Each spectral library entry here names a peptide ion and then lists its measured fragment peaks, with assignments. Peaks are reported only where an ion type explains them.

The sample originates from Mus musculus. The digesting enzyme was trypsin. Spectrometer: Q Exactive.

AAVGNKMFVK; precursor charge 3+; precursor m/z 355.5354
<pre>
823.4489,100 (y7);
412.2280,48 (y7^2);
524.2899,42 (y4);
652.3865,31 (y5);
461.7627,29 (y8^2);
129.1023,26 (y1-H2O);
393.2490,22 (y3);
115.0865,20 (a2);
147.1127,17 (y1);
403.7169,14 (y7-NH3^2);
766.4210,14 (y6);
431.2089,13 (internal GNKM);
806.4210,12 (y7-NH3);
246.1810,11 (y2);
130.0870,11 (y1-NH3);
84.0819,11 (Imm-K-NH3);
506.2818,11 (y4-H2O);
383.7173,10 (y6^2);
279.1166,7 (internal MF);
143.0816,7 (b2)
</pre>
Probability: 99%